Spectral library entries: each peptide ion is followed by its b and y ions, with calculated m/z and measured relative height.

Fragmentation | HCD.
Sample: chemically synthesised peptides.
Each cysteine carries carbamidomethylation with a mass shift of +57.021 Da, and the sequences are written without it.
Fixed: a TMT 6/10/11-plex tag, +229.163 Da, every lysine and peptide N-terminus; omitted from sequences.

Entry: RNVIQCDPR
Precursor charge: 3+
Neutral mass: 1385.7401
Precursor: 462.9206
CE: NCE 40
175.119=51 y(1)+
193.639=3 b(1)++
250.661=10 b(2)++
272.172=100 y(2)+
300.195=7 b(3)++
356.737=6 b(4)++
386.271=2 b(1)+
420.766=10 b(5)++
500.314=3 b(2)+
500.782=3 b(6)++
558.295=13 b(7)++
599.383=5 b(3)+
675.288=1 y(5)+
712.467=5 b(4)+
840.525=3 b(5)+

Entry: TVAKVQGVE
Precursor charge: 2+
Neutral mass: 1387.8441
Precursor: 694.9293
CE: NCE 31
148.060=4 y(1)+
247.129=1 y(2)+
331.218=25 b(1)+
429.794=27 b(4)++
430.286=22 b(2)+
432.209=4 y(4)+
479.328=33 b(5)++
501.323=10 b(3)+
531.277=1 y(5)+
543.358=80 b(6)++
571.869=67 b(7)++
621.403=100 b(8)++
858.581=5 b(4)+
888.535=7 y(6)+
957.650=6 b(5)+
959.572=14 y(7)+
1058.641=11 y(8)+

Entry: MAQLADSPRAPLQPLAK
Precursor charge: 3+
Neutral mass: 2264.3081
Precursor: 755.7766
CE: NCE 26
329.228=2 y(4)++
361.211=4 b(1)+
376.276=4 y(1)+
432.248=3 b(2)+
447.313=2 y(2)+
560.306=4 b(3)+
600.324=4 b(9)++
635.842=5 b(10)++
657.450=8 y(4)+
660.422=5 y(10)++
673.390=2 b(4)+
703.938=100 y(11)++
740.911=2 b(12)++
744.428=3 b(5)+
761.451=3 y(12)++
796.970=7 y(13)++
804.940=6 b(13)++
853.512=5 y(14)++
859.455=33 b(6)+
917.541=3 y(15)++
945.527=4 b(16)++
946.487=3 b(7)+
953.060=8 y(16)++
995.645=2 y(7)+

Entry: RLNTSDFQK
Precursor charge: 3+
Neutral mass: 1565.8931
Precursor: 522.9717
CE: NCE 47
193.639=21 b(1)++
250.181=1 b(2)++
307.203=6 b(3)++
326.205=4 y(3)++
357.727=4 b(4)++
376.276=100 y(1)+
383.718=2 y(4)++
386.271=19 b(1)+
401.243=9 b(5)++
458.756=71 b(6)++
499.355=8 b(2)+
504.334=37 y(2)+
532.290=3 b(7)++
613.398=4 b(3)+
651.403=19 y(3)+
714.446=2 b(4)+
766.430=7 y(4)+
801.478=3 b(5)+
853.462=3 y(5)+
916.505=28 b(6)+
1063.573=2 b(7)+

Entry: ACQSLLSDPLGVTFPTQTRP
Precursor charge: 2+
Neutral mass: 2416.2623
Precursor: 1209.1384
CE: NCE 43
272.172=7 y(2)+
301.207=50 b(1)+
373.219=10 y(3)+
461.238=51 b(2)+
501.278=8 y(4)+
589.297=59 b(3)+
602.326=9 y(5)+
676.329=82 b(4)+
699.378=21 y(6)+
789.413=54 b(5)+
846.447=12 y(7)+
902.497=20 b(6)+
947.495=10 y(8)+
989.529=10 b(7)+
1046.563=5 y(9)+
1103.584=8 y(10)+
1104.556=49 b(8)+
1216.668=22 y(11)+
1313.721=100 y(12)+
1314.693=47 b(10)+

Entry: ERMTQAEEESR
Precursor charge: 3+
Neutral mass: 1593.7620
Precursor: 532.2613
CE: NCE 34
175.119=23 y(1)+
258.161=10 b(2)++
262.151=100 y(2)+
359.213=4 b(1)+
374.205=5 b(4)++
391.194=14 y(3)+
438.234=7 b(5)++
473.753=6 b(6)++
520.236=17 y(4)+
538.274=26 b(7)++
602.795=28 b(8)++
649.279=11 y(5)+
667.316=68 b(9)++
710.832=10 b(10)++
720.316=58 y(6)+
848.374=4 y(7)+

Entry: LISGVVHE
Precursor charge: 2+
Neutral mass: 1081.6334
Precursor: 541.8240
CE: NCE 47
285.119=44 y(2)+
343.254=51 b(1)+
384.188=2 y(3)+
456.338=26 b(2)+
543.370=30 b(3)+
600.392=100 b(4)+
699.460=37 b(5)+
798.529=3 b(6)+

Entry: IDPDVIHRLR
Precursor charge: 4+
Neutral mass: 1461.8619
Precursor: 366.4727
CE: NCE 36
175.119=22 y(1)+
222.656=1 y(3)++
288.203=10 y(2)+
291.185=23 y(4)++
335.870=1 y(8)+++
343.254=40 b(1)+
347.727=29 y(5)++
397.261=43 y(6)++
444.304=3 y(3)+
454.775=28 y(7)++
458.281=100 b(2)+
503.301=10 y(8)++
555.334=5 b(3)+
581.363=7 y(4)+
670.361=14 b(4)+
694.447=2 y(5)+

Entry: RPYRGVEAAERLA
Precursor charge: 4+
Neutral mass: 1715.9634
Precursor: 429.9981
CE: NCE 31
193.639=43 b(1)++
203.139=6 y(2)+
268.168=11 b(4)+++
280.164=7 y(5)++
287.175=10 b(5)+++
315.682=5 y(6)++
320.198=5 b(6)+++
359.240=22 y(3)+
363.212=94 b(7)+++
386.891=19 b(8)+++
410.570=43 b(9)+++
453.584=54 b(10)+++
488.283=83 y(4)+
536.299=63 y(10)++
544.314=23 b(7)++
559.320=100 y(5)+
579.833=12 b(8)++
615.351=12 b(9)++
630.357=64 y(6)+
666.357=37 y(12)++
679.873=11 b(10)++
759.400=11 y(7)+
858.468=7 y(8)+
915.489=5 y(9)+